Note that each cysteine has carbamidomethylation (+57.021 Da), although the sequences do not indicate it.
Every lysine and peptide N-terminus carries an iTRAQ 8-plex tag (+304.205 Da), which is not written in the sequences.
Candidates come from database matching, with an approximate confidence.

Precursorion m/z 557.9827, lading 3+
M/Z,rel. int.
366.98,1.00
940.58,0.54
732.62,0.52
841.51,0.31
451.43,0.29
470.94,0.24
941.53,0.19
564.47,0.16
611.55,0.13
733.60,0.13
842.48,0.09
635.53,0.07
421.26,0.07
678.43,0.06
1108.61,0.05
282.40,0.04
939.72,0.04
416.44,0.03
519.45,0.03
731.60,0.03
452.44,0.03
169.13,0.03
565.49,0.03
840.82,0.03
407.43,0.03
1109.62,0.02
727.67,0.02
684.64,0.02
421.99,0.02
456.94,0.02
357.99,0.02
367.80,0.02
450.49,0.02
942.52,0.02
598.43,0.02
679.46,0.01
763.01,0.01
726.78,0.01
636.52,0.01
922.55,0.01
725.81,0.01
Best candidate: EEDYVPALK, 0.99
Mods: only the fixed ones
Calculated mass: 1670.9341 Da
Precursor error: -4.7 ppm
Intensity explained: 91%
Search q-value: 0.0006
Marked peaks: y4++ = 366.98 | y5-H2O++ = 407.43 | y5++ = 416.44 | b4++ = 421.26 | y1 = 451.43 | y1 isotope = 452.44 | b5++ = 470.94 | b6++ = 519.45 | y2 = 564.47 | y2 isotope = 565.49 | b8++ = 611.55 | y3 = 635.53 | y3 isotope = 636.52 | b3 = 678.43 | b3 isotope = 679.46 | y4 = 732.62 | y4 isotope = 733.60 | b4 = 841.51 | b4 isotope = 842.48 | b5 = 940.58 | b5 isotope = 941.53 | b7 = 1108.61

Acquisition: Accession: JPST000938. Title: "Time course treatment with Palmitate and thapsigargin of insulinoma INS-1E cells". The sample comes from Rattus rattus. Conditions of this sample: material: INS-1E insulinoma cells; strain: INS-1E. Protein digestion was performed with trypsin. Precursors were fragmented using CID; instrument: LTQ Orbitrap Velos. Low-resolution MS/MS; allow 0.5 m/z on fragment masses.